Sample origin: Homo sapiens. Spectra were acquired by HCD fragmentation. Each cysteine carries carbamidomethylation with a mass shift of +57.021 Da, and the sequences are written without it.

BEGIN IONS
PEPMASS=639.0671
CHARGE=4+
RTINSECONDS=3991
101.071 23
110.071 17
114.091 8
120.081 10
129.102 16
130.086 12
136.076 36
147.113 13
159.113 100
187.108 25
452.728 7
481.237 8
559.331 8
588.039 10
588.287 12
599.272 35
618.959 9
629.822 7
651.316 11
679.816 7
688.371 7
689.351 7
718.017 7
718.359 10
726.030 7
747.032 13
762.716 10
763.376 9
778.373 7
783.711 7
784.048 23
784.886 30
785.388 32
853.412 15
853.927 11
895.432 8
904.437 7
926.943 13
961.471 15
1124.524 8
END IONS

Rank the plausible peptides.
SVQSSLVM[Oxidation]HPIYAYGSEEQRQK (99%)

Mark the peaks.
101.071: imm(Q); 110.071: imm(H); 129.102: y_1-H2O; 130.086: y_1-NH3; 136.076: imm(Y); 147.113: y_1; 159.113: a_2; 187.108: b_2; 452.728: y_7(2+); 481.237: y_8(2+); 559.331: y_4; 651.316: y_16(3+); 679.816: y_11(2+); 688.371: y_5; 718.017: y_18(3+); 747.032: y_19(3+); 784.886: y_13(2+); 785.388: y_13(2+) iso1; 853.412: y_14(2+); 904.437: y_7; 926.943: y_15(2+); 961.471: y_8; 1124.524: y_9

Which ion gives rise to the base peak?
For m/z 159.113, the assignment is a_2: the first 2 residues (SV), charge 1+, minus CO.